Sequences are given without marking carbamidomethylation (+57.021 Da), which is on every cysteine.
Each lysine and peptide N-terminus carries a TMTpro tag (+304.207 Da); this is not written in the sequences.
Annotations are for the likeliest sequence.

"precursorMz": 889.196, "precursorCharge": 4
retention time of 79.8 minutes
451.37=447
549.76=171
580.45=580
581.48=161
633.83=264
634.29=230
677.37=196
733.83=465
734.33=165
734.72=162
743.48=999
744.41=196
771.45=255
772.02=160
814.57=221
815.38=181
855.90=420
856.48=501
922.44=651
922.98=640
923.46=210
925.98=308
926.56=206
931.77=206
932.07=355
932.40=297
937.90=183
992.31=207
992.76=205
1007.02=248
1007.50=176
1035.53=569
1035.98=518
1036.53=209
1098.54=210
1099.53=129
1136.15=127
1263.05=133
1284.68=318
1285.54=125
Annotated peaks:
451.37,y1+ +K
580.45,y2+ +E
743.48,y3+ +Y
814.57,y4+ +A
855.90,y13++
1007.02,y16++ +SQS
1035.53,y17++ +G
1098.54,b8+
1284.68,b10+ +SV
771.45,b13++ +SIG
922.44,b16++ +SQS
1263.05,b23++
677.37,b4-H2O+
581.48,y2+ isotope
744.41,y3+ isotope
1099.53,b8+ isotope
1285.54,b10+ isotope
Leading candidate: FDGASCGVSVSIGSQSPDIAQGVDTAYEK
Confidence: high
Competing matches: none found
Calculated monoisotopic mass: 3552.7539 Da
Explained intensity: 49%
Cleavages seen: 10 of 28
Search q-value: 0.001
Protein match: S-adenosylmethionine synthase (metK, A0A291Q450)
Residues: 85-113
Observed mass: 3552.755 Da
Stretches of unproven order: F1-V8, S9-V10, S11-I12, S14-S16, P17-V23, D24-T25

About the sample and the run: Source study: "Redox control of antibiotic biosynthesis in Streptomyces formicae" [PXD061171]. The sample was sourced from Streptomyces formicae. The sample: material: whole-cell biomass; medium: SFM agar; time: 5 days growth. The peptides result from digestion with trypsin. Measured on Orbitrap Eclipse (CID). Fragment m/z values are accurate only to about 0.5.